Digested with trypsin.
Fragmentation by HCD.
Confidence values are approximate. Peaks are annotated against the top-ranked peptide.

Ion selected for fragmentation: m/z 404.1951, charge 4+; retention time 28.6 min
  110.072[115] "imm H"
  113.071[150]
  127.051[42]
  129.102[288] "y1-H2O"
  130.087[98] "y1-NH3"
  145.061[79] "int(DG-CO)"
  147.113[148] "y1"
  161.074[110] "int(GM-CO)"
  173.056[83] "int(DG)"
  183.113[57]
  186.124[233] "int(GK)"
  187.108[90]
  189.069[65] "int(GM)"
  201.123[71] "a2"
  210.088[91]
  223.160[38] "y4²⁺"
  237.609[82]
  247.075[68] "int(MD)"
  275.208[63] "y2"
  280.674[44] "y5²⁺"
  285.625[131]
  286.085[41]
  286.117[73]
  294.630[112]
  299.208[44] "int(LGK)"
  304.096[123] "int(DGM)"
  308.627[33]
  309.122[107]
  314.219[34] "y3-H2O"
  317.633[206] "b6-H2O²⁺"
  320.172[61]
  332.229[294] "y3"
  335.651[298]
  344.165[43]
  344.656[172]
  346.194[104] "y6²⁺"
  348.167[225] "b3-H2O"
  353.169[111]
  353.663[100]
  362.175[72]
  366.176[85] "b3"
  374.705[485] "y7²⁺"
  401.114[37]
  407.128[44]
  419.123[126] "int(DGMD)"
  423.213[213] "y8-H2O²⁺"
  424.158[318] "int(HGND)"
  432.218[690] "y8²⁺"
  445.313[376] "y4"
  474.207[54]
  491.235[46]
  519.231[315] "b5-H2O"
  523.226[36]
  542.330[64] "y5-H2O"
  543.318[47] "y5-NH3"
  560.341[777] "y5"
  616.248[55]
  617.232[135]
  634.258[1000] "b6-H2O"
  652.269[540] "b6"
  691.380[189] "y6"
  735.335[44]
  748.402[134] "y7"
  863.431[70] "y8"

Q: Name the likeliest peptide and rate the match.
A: EVHGNDVDGMDLGKK
Estimated probability: 99%

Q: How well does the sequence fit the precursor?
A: -0.1 ppm, based on a calculated m/z of 404.1952.

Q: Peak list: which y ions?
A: y1, y2, y3, y4, y5, y6, y7 and y8.